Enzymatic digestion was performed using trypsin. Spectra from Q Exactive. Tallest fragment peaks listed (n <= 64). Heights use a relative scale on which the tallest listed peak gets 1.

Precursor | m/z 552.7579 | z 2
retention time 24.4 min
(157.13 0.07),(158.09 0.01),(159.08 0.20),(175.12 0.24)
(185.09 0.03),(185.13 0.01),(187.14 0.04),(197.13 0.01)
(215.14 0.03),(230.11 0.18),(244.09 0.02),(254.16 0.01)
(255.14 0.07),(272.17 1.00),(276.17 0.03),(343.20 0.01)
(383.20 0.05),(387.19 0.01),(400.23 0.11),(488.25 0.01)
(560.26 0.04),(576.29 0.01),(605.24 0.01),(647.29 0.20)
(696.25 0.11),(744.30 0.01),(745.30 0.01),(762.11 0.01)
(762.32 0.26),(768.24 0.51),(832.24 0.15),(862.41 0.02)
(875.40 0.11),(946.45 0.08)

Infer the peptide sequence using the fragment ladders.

The precursor, m/z 552.7579 with charge state 2+, has neutral mass 1103.501 Da.

The y ladder begins at 19.018 (water plus a proton) and is read from the C-terminus:
y1 175.12: +156.10 = R
y3 400.23: +225.11 = a gap, perhaps P + Q
y4 560.26: +160.03 = C(+57.02)
y5 647.29: +87.03 = S
y6 762.32: +115.03 = D
y7 875.40: +113.08 = L/I
y8 946.45: +71.05 = A
Remaining mass between the last y ion and MH+: 158.06 = a gap, perhaps A + S, or G + T

b series (read from the N-terminus; start 1.007, a proton):
b2 159.08: +158.07 = a gap, perhaps A + S, or G + T
b3 230.11: +71.03 = A
b4 343.20: +113.09 = L/I

These steps get as far as {158.07}ALDSC(cam){225.11}R, leaving the gaps open. L = Leu or Ile.

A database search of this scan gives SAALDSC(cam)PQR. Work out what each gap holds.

Gap 158.07 -> SA (158.069)
Gap 225.11 -> PQ (225.111)
Calculated mass 1103.503 Da; observed 1103.501 Da.

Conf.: fairly confident
Peak identities:
| m/z | ion |
|---|---|
| 157.13 | int AL-CO |
| 158.09 | y1-NH3 |
| 159.08 | b2 |
| 175.12 | y1 |
| 185.13 | int AL |
| 230.11 | b3 |
| 343.20 | b4 |
| 383.20 | y3-NH3 |
| 387.19 | int ALDS |
| 400.23 | y3 |
| 560.26 | y4 |
| 647.29 | y5 |
| 745.30 | y6-NH3 |
| 762.32 | y6 |
| 875.40 | y7 |
| 946.45 | y8 |